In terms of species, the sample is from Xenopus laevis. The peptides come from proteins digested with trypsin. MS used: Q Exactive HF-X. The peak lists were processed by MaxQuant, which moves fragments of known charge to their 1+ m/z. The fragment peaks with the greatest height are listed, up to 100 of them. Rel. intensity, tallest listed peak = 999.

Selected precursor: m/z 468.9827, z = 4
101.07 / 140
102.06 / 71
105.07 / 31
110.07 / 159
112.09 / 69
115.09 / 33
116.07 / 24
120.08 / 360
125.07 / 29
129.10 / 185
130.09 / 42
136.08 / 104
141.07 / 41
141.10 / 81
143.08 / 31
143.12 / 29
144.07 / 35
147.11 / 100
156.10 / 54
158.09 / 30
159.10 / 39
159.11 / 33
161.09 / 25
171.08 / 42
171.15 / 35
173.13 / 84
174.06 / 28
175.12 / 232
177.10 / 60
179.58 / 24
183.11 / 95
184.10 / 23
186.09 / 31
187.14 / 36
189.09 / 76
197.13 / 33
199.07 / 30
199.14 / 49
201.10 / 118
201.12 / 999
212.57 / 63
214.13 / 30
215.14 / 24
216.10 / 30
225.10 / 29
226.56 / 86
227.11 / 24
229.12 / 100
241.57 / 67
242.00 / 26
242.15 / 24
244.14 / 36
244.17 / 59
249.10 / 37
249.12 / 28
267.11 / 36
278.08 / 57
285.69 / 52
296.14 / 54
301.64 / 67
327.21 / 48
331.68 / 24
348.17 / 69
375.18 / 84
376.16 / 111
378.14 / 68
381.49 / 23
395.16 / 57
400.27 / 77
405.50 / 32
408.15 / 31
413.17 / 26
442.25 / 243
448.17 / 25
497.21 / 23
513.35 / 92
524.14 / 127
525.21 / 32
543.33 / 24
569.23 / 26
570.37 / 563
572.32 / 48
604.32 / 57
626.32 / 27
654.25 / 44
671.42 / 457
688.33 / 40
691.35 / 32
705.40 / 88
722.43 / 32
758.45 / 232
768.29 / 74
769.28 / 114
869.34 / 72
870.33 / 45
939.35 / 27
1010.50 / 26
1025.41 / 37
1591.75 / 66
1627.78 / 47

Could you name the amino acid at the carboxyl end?
It is lysine (K).

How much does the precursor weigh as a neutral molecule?
1871.902 Da; that is (m/z − 1.00728) times 4.

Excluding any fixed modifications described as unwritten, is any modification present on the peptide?
Modifications to report: none.

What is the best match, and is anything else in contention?
DLQEHFEDTSTGIRPK [0.99]

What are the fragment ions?
y1+	147.11
y2+	244.17
y3+	400.27
y4+	513.35
y5+	570.37
y5++	285.69
y6+	671.42
y7+	758.45
b2+	229.12
y1-H2O+	129.10
y1-NH3+	130.09
y6-H2O++	327.21
y14-NH3+	1627.78
a2+	201.12
int TS-CO	161.09
int TS-H2O	171.08
int TS	189.09
int LQ	242.15
int EH-H2O	249.10
int EH	267.11
int QEH	395.16
imm. Q	101.07
imm. E	102.06
imm. H	110.07
imm. R-NH3	112.09
imm. F	120.08